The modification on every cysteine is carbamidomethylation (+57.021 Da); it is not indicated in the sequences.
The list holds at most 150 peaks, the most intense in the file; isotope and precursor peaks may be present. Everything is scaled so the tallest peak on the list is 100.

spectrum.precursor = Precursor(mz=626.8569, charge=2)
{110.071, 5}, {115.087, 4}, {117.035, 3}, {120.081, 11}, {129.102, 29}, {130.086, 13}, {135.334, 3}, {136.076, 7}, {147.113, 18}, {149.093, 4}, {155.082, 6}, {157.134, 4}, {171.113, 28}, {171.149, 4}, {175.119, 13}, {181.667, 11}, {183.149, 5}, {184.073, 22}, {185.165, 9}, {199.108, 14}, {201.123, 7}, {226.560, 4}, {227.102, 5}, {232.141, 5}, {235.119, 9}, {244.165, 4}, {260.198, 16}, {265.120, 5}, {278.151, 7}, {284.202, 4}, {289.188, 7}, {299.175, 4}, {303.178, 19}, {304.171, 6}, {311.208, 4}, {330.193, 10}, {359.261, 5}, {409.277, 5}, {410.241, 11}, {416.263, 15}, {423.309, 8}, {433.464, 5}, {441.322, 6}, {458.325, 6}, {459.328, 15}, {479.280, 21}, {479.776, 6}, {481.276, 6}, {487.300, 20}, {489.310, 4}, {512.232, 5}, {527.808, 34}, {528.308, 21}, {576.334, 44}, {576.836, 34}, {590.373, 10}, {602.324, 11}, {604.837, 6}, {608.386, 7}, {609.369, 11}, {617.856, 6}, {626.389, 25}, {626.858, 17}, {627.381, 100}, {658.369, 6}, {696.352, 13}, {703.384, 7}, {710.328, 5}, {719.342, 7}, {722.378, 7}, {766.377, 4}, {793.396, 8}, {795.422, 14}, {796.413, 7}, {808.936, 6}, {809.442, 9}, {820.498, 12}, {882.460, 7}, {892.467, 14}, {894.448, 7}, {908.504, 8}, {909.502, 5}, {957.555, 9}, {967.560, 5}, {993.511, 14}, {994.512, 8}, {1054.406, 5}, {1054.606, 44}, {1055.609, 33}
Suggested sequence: TPPHNYLAVIK
Reliability: secure
Could also be: -
Mods: none; Explained intensity: 44%; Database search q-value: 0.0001; Protein's organism: Mycobacterium tuberculosis; Measured neutral mass: 1251.699 Da; Order not shown by the fragments: N5-Y6, L7-A8
Fragment assignments:
147.113 → y_1+ +K
260.198 → y_2+ +I
359.261 → y_3+ +V
820.498 → y_7+
957.555 → y_8+ +H
479.280 → y_8++
1054.606 → y_9+ +P
527.808 → y_9++
576.334 → y_10++ +P
199.108 → b_2+ +TP
710.328 → b_6+
894.448 → b_8+ +LA
993.511 → b_9+ +V
129.102 → y_1-H2O+
130.086 → y_1-NH3+
278.151 → b_3-H2O+
171.113 → a_2+
617.856 → precursor-H2O++
626.858 → precursor++
696.352 → internal PHNYLA
110.071 → imm H
136.076 → imm Y
528.308 → y_9++ isotope
576.836 → y_10++ isotope
994.512 → b_9+ isotope
1055.609 → y_9+ isotope

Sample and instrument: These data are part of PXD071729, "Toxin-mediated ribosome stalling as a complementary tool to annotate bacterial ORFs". Taxonomy: Mycobacterium tuberculosis H37Rv. Proteins were proteolysed with trypsin. Tandem mass spectra were obtained on Orbitrap Eclipse.